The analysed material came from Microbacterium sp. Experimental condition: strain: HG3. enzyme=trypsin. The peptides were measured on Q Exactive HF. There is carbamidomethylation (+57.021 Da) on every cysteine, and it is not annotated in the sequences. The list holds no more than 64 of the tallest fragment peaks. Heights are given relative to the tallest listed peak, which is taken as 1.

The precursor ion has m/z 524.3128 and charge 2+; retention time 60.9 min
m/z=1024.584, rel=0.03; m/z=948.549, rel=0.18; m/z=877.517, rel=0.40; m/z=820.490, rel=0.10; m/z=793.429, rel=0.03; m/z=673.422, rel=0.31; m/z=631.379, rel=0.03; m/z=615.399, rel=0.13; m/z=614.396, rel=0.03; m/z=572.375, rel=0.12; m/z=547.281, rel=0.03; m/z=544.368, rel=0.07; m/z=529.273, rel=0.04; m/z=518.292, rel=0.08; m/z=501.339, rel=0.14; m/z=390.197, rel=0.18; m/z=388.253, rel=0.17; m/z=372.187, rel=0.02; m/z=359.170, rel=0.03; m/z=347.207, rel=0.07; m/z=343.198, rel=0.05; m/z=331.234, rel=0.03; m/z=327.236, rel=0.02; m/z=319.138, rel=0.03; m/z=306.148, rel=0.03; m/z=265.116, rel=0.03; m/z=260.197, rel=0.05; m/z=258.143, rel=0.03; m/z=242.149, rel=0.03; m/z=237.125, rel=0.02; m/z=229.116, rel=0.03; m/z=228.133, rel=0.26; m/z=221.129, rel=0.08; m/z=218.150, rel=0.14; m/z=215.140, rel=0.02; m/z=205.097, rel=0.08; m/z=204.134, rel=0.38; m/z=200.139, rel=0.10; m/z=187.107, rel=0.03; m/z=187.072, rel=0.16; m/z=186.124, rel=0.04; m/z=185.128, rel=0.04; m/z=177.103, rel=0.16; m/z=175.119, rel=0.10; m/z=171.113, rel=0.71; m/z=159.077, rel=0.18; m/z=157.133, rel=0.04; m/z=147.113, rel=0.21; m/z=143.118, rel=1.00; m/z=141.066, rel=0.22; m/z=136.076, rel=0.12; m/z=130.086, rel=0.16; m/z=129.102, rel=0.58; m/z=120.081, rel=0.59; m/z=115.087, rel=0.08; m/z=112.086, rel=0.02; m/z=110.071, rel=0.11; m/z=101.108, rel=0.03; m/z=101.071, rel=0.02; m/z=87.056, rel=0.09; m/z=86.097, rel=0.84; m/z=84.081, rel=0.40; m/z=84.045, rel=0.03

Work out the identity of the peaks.
  84.081 Imm-K-17
  86.097 Imm-L/I
  101.108 Imm-K
  120.081 Imm-F
  129.102 y1-18
  130.086 y1-17
  143.118 a2
  147.113 y1
  157.133 int AL-28
  171.113 b2
  177.103 int GF-28
  185.128 int AL
  200.139 a3
  205.097 int GF
  218.150 y2
  228.133 b3
  242.149 int ALG
  331.234 y3
  343.198 int TALG
  388.253 y4
  501.339 y5
  529.273 b6-18
  547.281 b6
  572.375 y6
  673.422 y7
  820.490 y8
  877.517 y9
  948.549 y10

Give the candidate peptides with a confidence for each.
VAGFTALGIAK
ID confidence: confident
Not ruled out: -

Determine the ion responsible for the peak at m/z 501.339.
Peak at m/z 501.339, assigned y5: the last 5 residues (LGIAK), charge 1+.

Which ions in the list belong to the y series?
y1, y2, y3, y4, y5, y6, y7, y8, y9 and y10.

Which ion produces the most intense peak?
m/z 143.118 = a2; the first 2 residues (VA), charge 1+, minus CO.

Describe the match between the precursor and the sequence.
m/z calculated: 524.3135. Resulting error: -1.3 ppm.